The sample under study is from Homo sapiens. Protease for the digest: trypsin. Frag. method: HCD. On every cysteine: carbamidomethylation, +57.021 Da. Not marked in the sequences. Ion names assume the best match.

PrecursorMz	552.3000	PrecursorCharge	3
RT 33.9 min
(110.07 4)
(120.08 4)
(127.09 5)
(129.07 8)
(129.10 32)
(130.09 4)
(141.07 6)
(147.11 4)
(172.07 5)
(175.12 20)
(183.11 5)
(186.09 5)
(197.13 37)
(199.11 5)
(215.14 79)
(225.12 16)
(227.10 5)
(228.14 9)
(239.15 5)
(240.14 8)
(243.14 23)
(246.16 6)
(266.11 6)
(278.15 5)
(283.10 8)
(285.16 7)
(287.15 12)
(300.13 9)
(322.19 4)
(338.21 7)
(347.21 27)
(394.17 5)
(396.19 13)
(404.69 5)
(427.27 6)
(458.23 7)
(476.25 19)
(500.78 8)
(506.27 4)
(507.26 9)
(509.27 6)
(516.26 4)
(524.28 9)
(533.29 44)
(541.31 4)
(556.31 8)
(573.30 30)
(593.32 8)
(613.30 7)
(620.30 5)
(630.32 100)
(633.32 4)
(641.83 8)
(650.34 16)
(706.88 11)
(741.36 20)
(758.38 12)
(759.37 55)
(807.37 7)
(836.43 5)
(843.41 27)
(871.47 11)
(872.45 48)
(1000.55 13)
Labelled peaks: [(175.12, "y1"), (246.16, "y2"), (347.21, "y3"), (476.25, "y4"), (573.30, "y5"), (287.15, "y5++"), (630.32, "y6"), (759.37, "y7"), (872.45, "y8"), (1000.55, "y9"), (500.78, "y9++"), (593.32, "y11++"), (650.34, "y12++"), (706.88, "y13++"), (243.14, "b2"), (458.23, "y4-H2O"), (278.15, "y5-H2O++"), (613.30, "y6-NH3"), (741.36, "y7-H2O"), (641.83, "y12-NH3++"), (225.12, "b2-H2O"), (338.21, "b3-H2O"), (509.27, "b5-H2O"), (533.29, "b10-NH3++"), (215.14, "a2"), (172.07, "int(NG)"), (186.09, "int(GQ)"), (199.11, "int(PE-CO)"), (227.10, "int(PE)"), (228.14, "int(LN)"), (285.16, "int(LNG)"), (300.13, "int(NGQ)"), (427.27, "int(GQKL)")]
Putative peptide: ELLNGQKLQ[Deamidated]GPETAR - firm
Modifications: deamidation on Q9
Elemental formula: C70H119N21O25
Theoretical neutral mass: 1653.8686 Da
Error: +5.8 ppm
Bond coverage: 12 of 14
Neutral mass: 1653.878 Da
Order taken from the database: E1-L2, G5-Q6